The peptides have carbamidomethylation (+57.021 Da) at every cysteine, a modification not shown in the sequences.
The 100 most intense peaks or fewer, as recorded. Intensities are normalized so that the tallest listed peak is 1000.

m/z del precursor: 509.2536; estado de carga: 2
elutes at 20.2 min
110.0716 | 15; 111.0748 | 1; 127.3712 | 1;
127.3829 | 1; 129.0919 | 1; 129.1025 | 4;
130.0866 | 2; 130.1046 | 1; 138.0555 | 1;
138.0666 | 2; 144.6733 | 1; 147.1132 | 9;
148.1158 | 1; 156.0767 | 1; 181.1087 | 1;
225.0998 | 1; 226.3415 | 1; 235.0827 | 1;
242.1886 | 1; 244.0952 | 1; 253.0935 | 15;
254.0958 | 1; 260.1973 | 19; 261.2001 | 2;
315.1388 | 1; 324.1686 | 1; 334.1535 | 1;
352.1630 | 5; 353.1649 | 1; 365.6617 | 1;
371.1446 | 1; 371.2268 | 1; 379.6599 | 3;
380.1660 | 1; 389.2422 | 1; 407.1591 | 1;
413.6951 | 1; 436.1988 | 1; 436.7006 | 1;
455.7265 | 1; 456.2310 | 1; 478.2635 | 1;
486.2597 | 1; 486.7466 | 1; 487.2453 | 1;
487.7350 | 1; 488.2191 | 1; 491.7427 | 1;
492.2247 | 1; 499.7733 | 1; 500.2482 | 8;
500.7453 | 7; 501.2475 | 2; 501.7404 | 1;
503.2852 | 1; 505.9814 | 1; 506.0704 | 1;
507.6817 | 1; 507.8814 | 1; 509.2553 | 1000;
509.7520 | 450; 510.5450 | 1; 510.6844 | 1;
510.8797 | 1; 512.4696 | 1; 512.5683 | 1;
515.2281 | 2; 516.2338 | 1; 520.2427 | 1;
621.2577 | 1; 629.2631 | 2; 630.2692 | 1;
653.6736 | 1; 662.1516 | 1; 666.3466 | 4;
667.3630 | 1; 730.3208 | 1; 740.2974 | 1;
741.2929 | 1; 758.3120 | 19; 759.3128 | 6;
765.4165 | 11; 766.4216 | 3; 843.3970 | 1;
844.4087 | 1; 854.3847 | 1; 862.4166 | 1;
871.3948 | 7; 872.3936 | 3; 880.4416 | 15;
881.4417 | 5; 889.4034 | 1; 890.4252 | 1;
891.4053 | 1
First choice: HDVYNELK (99%)
Modifications: none
Precursor error: -0.1 ppm
Intensity explained: 99%
Bonds covered: 7 of 7
Observed mass: 1016.493 Da
Order taken from the database: none
Identified fragments:
509.26,parent++
509.75,parent++ iso1
758.31,b6+
260.20,y2+
110.07,imm H
253.09,b2+
880.44,y7+
765.42,y6+
147.11,y1+
500.25,parent-H2O++
871.39,b7+
500.75,parent-H2O++ iso1
759.31,b6+ iso1
881.44,y7+ iso1
352.16,b3+
129.10,y1-H2O+
666.35,y5+
766.42,y6+ iso1
379.66,b6++
872.39,b7+ iso1
629.26,b5+
130.09,y1-NH3+
261.20,y2+ iso1
501.25,parent-H2O++ iso2
515.23,b4+
503.29,y4+
334.15,b3-H2O+
254.10,b2+ iso1
843.40,a7+
242.19,y2-H2O+
730.32,a6+
630.27,b5+ iso1
353.16,b3+ iso1
371.14,b6-NH3++
389.24,y3+
436.20,b7++
741.29,b6-NH3+
235.08,b2-H2O+
516.23,b4+ iso1
740.30,b6-H2O+
148.12,y1+ iso1
111.07,imm H iso1
315.14,b5++
324.17,a3+
486.26,y4-NH3+
371.23,y3-H2O+
225.10,a2+
520.24,int YNEL
407.16,int YNE
244.10,int NE
436.70,b7++ iso1
130.10,y1-H2O+ iso1

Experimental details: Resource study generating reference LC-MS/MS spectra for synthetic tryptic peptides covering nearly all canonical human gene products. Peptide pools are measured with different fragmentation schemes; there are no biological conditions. Conditions of this sample: run type: standard. Fragmented using HCD. Material: synthetic peptides.